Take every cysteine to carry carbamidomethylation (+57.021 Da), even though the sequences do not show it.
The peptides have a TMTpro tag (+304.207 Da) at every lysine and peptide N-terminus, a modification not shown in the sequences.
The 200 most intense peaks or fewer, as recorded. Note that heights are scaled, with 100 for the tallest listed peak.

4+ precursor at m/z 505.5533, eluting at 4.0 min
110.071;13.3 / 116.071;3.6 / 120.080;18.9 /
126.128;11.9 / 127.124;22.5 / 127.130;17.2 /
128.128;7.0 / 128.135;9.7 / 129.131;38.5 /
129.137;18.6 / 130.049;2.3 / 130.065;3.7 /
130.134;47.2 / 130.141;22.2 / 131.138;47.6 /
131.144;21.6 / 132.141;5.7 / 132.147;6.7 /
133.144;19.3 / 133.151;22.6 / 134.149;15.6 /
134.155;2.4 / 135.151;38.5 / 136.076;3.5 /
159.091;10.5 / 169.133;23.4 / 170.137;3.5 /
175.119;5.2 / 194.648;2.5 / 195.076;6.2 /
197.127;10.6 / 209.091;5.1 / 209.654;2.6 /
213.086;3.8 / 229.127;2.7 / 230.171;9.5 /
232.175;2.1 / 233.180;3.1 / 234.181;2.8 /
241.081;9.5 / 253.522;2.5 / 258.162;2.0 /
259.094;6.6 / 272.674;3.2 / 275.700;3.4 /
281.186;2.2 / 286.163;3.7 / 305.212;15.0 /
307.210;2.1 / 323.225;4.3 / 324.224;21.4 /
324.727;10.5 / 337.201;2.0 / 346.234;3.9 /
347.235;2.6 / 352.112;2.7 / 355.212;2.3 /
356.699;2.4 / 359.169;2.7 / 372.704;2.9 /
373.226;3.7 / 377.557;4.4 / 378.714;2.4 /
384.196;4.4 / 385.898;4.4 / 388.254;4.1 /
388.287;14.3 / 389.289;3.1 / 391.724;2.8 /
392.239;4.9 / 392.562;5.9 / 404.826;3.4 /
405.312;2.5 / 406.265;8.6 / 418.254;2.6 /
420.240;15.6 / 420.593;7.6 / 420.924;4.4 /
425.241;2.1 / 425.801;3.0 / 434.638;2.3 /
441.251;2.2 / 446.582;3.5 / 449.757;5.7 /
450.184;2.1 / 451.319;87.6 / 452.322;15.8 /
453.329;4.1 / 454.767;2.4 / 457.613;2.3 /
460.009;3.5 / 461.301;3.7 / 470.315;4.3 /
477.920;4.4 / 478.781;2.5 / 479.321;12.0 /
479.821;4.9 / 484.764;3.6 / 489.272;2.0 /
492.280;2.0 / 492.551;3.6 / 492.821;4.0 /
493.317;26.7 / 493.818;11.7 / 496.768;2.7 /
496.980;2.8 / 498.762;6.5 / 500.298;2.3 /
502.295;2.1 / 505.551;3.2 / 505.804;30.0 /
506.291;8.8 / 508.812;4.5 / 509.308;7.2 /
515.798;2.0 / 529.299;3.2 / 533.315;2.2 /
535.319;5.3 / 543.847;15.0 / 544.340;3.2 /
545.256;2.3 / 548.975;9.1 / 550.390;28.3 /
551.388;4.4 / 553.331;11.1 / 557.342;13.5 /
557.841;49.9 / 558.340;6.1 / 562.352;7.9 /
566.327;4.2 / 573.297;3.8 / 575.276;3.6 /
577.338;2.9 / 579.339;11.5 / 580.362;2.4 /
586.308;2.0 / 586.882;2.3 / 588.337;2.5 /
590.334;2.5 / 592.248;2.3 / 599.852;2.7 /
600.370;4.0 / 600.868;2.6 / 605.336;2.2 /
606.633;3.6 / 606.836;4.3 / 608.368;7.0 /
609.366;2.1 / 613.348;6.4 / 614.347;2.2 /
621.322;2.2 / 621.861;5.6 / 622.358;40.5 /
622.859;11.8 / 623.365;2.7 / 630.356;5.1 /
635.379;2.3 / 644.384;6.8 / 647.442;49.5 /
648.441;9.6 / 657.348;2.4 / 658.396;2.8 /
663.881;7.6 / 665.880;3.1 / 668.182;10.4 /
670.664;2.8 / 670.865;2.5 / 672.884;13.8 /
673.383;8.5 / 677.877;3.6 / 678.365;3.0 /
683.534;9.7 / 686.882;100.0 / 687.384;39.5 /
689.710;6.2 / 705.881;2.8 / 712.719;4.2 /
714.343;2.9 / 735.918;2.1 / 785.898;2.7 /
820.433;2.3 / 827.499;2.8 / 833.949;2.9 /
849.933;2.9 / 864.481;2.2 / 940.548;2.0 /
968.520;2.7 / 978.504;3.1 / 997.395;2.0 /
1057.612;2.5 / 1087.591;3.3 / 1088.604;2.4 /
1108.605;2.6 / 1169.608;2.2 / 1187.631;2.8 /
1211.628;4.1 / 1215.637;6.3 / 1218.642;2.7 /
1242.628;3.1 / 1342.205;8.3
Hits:
#1 TFKEEEPVK 99%
Molecular formula: C74[13C]21H154N14[15N]6O26 | Mass error: -1.4 ppm | Measured neutral mass: 2018.184 Da | Peptide ends: one end was not made by the enzyme | Order not shown by the fragments: none
Fragment matches:
m/z 686.882: b6(2+)
m/z 451.319: y1
m/z 557.841: b4(2+)
m/z 647.442: y3
m/z 131.138: tag reporter
m/z 130.134: tag reporter
m/z 622.358: b5(2+)
m/z 687.384: b6(2+) isotope
m/z 129.131: tag reporter
m/z 135.151: tag reporter
m/z 550.390: y2
m/z 493.317: b3(2+)
m/z 169.133: internal PV-CO
m/z 133.151: tag reporter
m/z 127.124: tag reporter
m/z 130.141: tag reporter
m/z 131.144: tag reporter
m/z 324.224: y3(2+)
m/z 133.144: tag reporter
m/z 120.080: imm F
m/z 129.137: tag reporter
m/z 127.130: tag reporter
m/z 452.322: y1 isotope
m/z 134.149: tag reporter
m/z 305.212: cleaved tag
m/z 126.128: tag reporter
m/z 622.859: b5(2+) isotope
m/z 493.818: b3(2+) isotope
m/z 553.331: b2
m/z 197.127: internal PV
m/z 324.727: y3(2+) isotope
m/z 128.135: tag reporter
m/z 648.441: y3 isotope
m/z 241.081: internal EE-H2O
m/z 406.265: b1
m/z 562.352: internal KE
m/z 128.128: tag reporter
m/z 132.147: tag reporter
m/z 259.094: internal EE
m/z 613.348: b5-H2O(2+)
m/z 558.340: b4(2+) isotope
m/z 132.141: tag reporter
m/z 535.319: b2-H2O
m/z 453.329: y1 2nd isotope
m/z 677.877: b6-H2O(2+)
m/z 170.137: internal PV-CO isotope
m/z 275.700: y2(2+)
m/z 505.551: prec(4+)
m/z 544.340: internal KE-H2O
m/z 678.365: b6-NH3(2+)
m/z 623.365: b5(2+) 2nd isotope
m/z 134.155: tag reporter
m/z 820.433: internal KEEE

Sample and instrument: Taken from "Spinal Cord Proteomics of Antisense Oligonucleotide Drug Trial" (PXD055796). This sample is of Homo sapiens origin. Protease for the digest: trypsin. Instrument and fragmentation method: Orbitrap Astral, HCD.